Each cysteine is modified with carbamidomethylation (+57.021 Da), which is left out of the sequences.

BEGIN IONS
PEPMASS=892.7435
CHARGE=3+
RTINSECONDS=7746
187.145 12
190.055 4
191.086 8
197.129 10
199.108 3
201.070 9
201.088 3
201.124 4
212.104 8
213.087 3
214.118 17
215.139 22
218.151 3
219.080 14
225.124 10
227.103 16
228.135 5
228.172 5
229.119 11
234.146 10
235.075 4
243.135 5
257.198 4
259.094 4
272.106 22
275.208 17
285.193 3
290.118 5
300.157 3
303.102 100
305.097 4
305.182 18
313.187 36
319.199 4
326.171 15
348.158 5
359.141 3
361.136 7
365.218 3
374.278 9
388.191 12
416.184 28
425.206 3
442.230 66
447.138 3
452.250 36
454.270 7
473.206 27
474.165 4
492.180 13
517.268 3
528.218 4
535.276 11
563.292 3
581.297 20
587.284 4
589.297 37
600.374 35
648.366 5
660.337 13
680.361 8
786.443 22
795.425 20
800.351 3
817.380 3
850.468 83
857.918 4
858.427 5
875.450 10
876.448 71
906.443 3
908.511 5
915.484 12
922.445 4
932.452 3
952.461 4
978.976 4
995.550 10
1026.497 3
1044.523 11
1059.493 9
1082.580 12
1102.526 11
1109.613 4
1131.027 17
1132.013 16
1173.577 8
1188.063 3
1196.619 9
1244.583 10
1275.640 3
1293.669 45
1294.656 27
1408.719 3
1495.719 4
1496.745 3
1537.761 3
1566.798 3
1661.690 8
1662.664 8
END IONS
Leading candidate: [Acetyl]-MELGSCLEGGREAAEEEGEPEVKK
Probability: 99%
Formula: C109H178N30O44S2
Calculated monoisotopic mass: 2675.2055 Da
Intensity explained: 29%
From protein: Tyrosyl-DNA phosphodiesterase 2 (TDP2, O95551)
Position in protein: 1-24
Species: Homo sapiens
Measured neutral mass: 2675.209 Da
What each peak is: y2-H2O at 257.198; y2 at 275.208; internal-ELG at 300.157; b2 at 303.102; internal-PEV at 326.171; y3 at 374.278; a3 at 388.191; b3 at 416.184; internal-PEVK at 454.270; b4 at 473.206; y10++ at 587.284; y5 at 600.374; y7 at 786.443; y16++ at 857.918; y16++ 13C at 858.427; y8 at 915.484; y17++ at 922.445; y18++ at 978.976; y9-H2O at 1026.497; y9 at 1044.523; y20++ at 1102.526; y21++ at 1131.027; y10 at 1173.577; y11 at 1244.583

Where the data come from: The sample comes from Homo sapiens. Experimental condition: material: cell line; strain: CAOV3. Enzyme used for proteolysis: trypsin. Fragment ions were generated by HCD.